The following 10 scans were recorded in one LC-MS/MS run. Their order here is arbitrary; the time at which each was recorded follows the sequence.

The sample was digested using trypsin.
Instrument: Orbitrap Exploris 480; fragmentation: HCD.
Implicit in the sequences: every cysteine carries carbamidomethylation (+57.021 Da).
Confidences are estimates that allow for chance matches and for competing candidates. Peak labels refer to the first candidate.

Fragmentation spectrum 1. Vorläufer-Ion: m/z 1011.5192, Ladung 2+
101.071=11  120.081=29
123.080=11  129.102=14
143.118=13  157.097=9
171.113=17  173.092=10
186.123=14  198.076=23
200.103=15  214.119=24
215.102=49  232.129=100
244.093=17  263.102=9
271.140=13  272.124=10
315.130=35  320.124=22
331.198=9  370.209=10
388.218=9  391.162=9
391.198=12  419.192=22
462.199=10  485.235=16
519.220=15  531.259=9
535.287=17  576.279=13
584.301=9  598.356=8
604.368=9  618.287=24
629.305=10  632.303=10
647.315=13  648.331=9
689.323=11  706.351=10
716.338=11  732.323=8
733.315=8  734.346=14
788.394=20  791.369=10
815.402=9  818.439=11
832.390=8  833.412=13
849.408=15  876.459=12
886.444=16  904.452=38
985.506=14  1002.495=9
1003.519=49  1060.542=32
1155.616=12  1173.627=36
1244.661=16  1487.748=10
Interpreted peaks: y2 at 232.129 | b11 at 1003.519 | y2-NH3 at 215.102 | b10 at 904.452 | b13 at 1173.627 | AQD internal at 315.130 | b12 at 1060.542 | Imm-F at 120.081 | y2-H2O at 214.119 | DFGV internal at 419.192 | DFG internal at 320.124 | b2 at 171.113 | QD internal at 244.093 | y5 at 535.287 | b14 at 1244.661 | b10-H2O at 886.444 | AQ internal at 200.103 | y8 at 849.408 | VG-CO internal at 129.102 | b8 at 734.346 | b11-H2O at 985.506 | a2 at 143.118 | b7 at 647.315 | b6 at 576.279 | GVN internal at 271.140 | a10 at 876.459 | b13-H2O at 1155.616 | b8-H2O at 716.338 | Imm-Q at 101.071 | y6-H2O at 632.303 | b7-H2O at 629.305 | y4-H2O at 370.209 | b9 at 791.369 | b16 at 1487.748 | AQDF internal at 462.199 | a8 at 706.351 | QDF internal at 391.162 | y3 at 331.198 | VG internal at 157.097 | y4 at 388.218 | DF internal at 263.102 | y8-NH3 at 832.390
Candidate: AVGQGYASGLVGIAQDFGVNV
Estimated probability: 99%
RT: 51.4 min

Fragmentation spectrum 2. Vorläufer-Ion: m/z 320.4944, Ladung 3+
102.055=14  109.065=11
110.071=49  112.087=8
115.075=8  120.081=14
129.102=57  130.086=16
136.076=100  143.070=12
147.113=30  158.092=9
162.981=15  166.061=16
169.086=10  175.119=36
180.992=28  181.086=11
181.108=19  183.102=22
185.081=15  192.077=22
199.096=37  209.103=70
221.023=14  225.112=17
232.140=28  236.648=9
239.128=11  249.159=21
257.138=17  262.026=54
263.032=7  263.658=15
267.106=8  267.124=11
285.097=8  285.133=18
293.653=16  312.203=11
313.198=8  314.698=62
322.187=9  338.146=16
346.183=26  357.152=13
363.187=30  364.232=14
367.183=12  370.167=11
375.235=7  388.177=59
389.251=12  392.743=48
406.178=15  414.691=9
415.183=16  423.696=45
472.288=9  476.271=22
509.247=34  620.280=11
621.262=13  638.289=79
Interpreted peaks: Imm-Y at 136.076 | y5 at 638.289 | y6^2 at 388.177 | Imm-H at 110.071 | y7^2 at 423.696 | y1 at 175.119 | y4 at 509.247 | y2 at 232.140 | y3 at 346.183 | y7-NH3^2 at 415.183 | AHE internal at 338.146 | Imm-E at 102.055 | y5-NH3 at 621.262 | y5-H2O at 620.280 | b3 at 322.187 | y1-NH3 at 158.092 | y7-H2O^2 at 414.691 | Imm-R-NH3 at 112.087
Candidate: LAHEYNGR
Estimated probability: 99%
RT: 7.0 min

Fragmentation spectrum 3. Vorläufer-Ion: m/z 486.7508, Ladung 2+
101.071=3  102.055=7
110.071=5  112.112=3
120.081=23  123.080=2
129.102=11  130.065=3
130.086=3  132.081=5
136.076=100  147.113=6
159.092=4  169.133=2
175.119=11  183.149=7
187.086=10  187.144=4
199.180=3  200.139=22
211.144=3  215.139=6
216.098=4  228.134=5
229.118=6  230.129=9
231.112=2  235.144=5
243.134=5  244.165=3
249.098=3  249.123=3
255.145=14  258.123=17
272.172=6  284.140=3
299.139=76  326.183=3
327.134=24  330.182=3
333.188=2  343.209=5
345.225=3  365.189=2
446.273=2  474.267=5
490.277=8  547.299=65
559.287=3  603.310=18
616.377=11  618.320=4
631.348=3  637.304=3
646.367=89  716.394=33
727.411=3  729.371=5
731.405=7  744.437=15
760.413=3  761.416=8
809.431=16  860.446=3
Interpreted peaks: Imm-Y at 136.076 | y6 at 646.367 | a2 at 299.139 | y5 at 547.299 | b2 at 327.134 | Imm-F at 120.081 | y7 at 809.431 | y2-NH3 at 255.145 | y1 at 175.119 | y4 at 490.277 | y2 at 272.172 | y3 at 343.209 | y3-NH3 at 326.183
Candidate: YYVGFAPR
Estimated probability: 99%
RT: 34.3 min

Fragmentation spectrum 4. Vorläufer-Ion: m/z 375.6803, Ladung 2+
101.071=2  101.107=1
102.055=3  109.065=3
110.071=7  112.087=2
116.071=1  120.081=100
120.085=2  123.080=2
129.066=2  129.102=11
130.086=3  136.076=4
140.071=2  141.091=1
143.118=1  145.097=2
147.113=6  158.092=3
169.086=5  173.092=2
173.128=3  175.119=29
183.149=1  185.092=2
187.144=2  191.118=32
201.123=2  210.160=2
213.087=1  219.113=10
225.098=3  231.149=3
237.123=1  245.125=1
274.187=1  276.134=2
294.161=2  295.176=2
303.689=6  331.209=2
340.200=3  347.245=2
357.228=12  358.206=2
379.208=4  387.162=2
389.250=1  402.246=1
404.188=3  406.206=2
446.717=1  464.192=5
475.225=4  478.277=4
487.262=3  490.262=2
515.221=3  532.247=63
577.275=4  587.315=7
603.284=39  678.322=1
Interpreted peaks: Imm-F at 120.081 | y5 at 532.247 | y6 at 603.284 | a2 at 191.118 | y1 at 175.119 | b2 at 219.113 | y4 at 475.225 | y3 at 404.188 | y1-NH3 at 158.092 | y5-NH3 at 515.221 | Imm-R-NH3 at 112.087 | y3-NH3 at 387.162 | AG-CO internal at 101.071 | AG internal at 129.066 | b3 at 276.134
Candidate: FAGANDR
Estimated probability: 99%
RT: 7.2 min

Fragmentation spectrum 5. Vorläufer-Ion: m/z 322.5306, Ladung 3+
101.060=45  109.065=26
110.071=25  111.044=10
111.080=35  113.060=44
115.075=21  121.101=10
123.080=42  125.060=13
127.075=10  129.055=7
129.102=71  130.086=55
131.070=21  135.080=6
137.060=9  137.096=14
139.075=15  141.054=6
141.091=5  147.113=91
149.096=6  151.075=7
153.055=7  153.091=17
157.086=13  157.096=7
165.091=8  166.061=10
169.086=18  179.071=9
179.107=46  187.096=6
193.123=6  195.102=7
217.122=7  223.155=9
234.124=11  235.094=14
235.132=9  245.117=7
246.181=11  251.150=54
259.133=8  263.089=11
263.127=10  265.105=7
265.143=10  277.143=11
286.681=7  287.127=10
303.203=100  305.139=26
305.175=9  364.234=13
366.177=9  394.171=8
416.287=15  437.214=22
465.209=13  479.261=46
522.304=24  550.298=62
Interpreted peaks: y3 at 303.203 | y1 at 147.113 | y1-H2O at 129.102 | b5 at 550.298 | y1-NH3 at 130.086 | b2 at 251.150 | b4 at 479.261 | Imm-H at 110.071 | a5 at 522.304 | HLDA internal at 437.214 | y4 at 416.287 | b3 at 364.234 | y2 at 246.181 | HLD internal at 366.177 | a2 at 223.155
Candidate: LHLDALGVK
Estimated probability: 99%
RT: 33.4 min

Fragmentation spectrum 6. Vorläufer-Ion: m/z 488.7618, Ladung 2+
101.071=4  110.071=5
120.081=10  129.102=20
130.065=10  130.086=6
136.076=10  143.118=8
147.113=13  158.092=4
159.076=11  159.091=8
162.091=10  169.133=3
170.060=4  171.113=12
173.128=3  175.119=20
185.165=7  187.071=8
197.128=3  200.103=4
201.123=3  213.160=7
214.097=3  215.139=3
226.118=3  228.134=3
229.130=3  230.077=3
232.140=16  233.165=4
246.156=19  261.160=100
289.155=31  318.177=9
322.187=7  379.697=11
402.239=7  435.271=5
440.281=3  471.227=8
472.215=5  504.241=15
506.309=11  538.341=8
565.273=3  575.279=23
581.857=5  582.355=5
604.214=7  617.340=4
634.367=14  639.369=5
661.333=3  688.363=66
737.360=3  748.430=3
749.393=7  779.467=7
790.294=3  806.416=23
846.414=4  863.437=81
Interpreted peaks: y8 at 863.437 | y7 at 806.416 | y1 at 175.119 | y5 at 634.367 | b2 at 171.113 | y4 at 506.309 | Imm-F at 120.081 | a2 at 143.118 | y6 at 749.393 | y2 at 322.187 | y3 at 435.271 | Imm-Q at 101.071 | y1-NH3 at 158.092 | y8-NH3 at 846.414 | y5-NH3 at 617.340 | b3 at 228.134 | GGD internal at 230.077
Candidate: LGGDQALFR
Estimated probability: 99%
RT: 30.9 min

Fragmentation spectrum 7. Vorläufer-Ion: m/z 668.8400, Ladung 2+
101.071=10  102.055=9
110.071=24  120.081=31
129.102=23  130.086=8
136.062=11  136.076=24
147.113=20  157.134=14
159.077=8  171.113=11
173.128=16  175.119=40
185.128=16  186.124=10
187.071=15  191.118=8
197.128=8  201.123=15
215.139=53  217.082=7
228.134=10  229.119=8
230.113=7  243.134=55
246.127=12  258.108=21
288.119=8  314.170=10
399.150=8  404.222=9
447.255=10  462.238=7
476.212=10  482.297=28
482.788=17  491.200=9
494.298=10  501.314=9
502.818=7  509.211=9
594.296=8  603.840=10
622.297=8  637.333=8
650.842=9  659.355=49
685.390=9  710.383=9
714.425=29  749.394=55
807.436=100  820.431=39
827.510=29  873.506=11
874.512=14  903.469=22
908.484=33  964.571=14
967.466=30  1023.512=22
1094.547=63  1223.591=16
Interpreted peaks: y7 at 807.436 | y10 at 1094.547 | b2 at 243.134 | a2 at 215.139 | y1 at 175.119 | y8 at 908.484 | Imm-Y at 136.076 | y9 at 1023.512 | y11 at 1223.591 | b3 at 314.170 | y6 at 710.383 | Imm-E at 102.055 | y7^2 at 404.222 | ADT internal at 288.119
Candidate: IEADTPGTYTLR
Estimated probability: 99%
RT: 30.3 min

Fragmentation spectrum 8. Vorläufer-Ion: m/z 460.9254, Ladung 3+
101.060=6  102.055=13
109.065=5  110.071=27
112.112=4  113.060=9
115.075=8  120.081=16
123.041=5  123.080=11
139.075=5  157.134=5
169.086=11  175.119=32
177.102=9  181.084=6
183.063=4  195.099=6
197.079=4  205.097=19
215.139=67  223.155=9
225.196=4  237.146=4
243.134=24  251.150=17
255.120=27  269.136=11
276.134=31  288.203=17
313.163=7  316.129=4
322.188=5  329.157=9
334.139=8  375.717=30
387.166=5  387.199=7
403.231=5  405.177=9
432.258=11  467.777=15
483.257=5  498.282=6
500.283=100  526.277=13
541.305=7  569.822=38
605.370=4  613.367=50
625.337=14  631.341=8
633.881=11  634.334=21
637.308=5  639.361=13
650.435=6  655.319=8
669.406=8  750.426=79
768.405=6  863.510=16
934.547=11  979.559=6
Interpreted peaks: y4 at 500.283 | y6 at 750.426 | a2 at 215.139 | y5 at 613.367 | y10^2 at 569.822 | y1 at 175.119 | GFA internal at 276.134 | y6^2 at 375.717 | Imm-H at 110.071 | b2 at 243.134 | GF internal at 205.097 | IH internal at 251.150 | Imm-F at 120.081 | y7 at 863.510 | y8^2 at 467.777 | y11-H2O^2 at 625.337 | Imm-E at 102.055 | y7^2 at 432.258 | y8 at 934.547 | EGFA internal at 405.177 | GF-CO internal at 177.102 | IH-CO internal at 223.155 | EGF internal at 334.139 | b6 at 631.341 | y9^2 at 541.305 | b7 at 768.405 | y3 at 403.231 | y4-NH3 at 483.257 | AIH internal at 322.188 | EGF-H2O internal at 316.129
Candidate: LEGFAIHLPLDR
Estimated probability: 99%
RT: 45.9 min

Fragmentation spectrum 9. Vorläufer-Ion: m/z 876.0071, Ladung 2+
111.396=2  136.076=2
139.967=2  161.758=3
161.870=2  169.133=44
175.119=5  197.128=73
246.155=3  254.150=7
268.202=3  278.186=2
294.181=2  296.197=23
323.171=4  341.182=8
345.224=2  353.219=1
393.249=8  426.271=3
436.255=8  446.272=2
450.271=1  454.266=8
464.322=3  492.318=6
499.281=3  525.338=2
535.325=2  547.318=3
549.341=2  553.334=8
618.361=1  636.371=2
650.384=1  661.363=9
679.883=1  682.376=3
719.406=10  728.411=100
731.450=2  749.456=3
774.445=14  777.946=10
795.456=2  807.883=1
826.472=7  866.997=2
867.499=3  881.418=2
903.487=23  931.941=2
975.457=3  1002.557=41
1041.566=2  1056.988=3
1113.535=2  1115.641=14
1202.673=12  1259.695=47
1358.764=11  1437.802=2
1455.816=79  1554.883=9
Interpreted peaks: y14^2 at 728.411 | y14 at 1455.816 | b2 at 197.128 | y12 at 1259.695 | a2 at 169.133 | y9 at 1002.557 | y8 at 903.487 | b3 at 296.197 | y10 at 1115.641 | y7 at 774.445 | y11 at 1202.673 | y13 at 1358.764 | y14-H2O^2 at 719.406 | y15^2 at 777.946 | y15 at 1554.883 | y6 at 661.363 | b4 at 393.249 | PVGSIV internal at 553.334 | PVGSI internal at 454.266 | PVGS internal at 341.182 | y16^2 at 826.472 | PVG internal at 254.150 | b5 at 492.318 | y1 at 175.119 | y5 at 547.318 | b8 at 749.456 | y2 at 246.155 | a3 at 268.202 | precursor-NH3^2 at 867.499 | a5 at 464.322 | b6 at 549.341 | b3-H2O at 278.186 | b7 at 636.371 | y3 at 345.224 | b8-H2O at 731.450 | y4 at 446.272 | y14-H2O at 1437.802 | precursor-H2O^2 at 866.997 | PVP internal at 294.181 | y13^2 at 679.883 | PVPVG internal at 450.271 | VPVG internal at 353.219 | b7-H2O at 618.361
Candidate: VPVPVGSIVELNTTVAR
Estimated probability: 99%
RT: 45.7 min

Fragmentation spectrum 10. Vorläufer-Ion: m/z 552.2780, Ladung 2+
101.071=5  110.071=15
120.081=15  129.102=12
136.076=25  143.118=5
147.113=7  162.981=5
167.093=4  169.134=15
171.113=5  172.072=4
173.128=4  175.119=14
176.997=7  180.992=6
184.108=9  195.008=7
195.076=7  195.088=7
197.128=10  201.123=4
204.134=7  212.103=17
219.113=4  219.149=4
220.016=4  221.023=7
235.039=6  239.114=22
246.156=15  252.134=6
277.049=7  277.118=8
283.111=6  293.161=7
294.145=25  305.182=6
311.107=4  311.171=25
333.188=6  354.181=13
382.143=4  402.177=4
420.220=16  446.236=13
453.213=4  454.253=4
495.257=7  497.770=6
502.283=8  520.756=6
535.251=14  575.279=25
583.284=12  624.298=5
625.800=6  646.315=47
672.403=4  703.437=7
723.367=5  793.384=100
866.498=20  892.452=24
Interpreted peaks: y7 at 793.384 | y6 at 646.315 | y5 at 575.279 | b3-NH3 at 294.145 | b3 at 311.171 | y8 at 892.452 | b2 at 212.103 | PV-CO internal at 169.134 | y2 at 246.156 | Imm-F at 120.081 | y1 at 175.119 | y4 at 446.236 | PV internal at 197.128 | a2 at 184.108 | b2-NH3 at 195.076 | y9^2 at 495.257 | b3-H2O at 293.161 | FA internal at 219.113
Candidate: NPVFAEAEAR
Estimated probability: 99%
Likely co-fragmented peptide: THYTLALTGK (2+, m/z 552.80): y1 at 147.113 | y2 at 204.134 | b2 at 239.114 | y3 at 305.182 | b3 at 402.177 | y7 at 703.437 | y8 at 866.498
RT: 26.8 min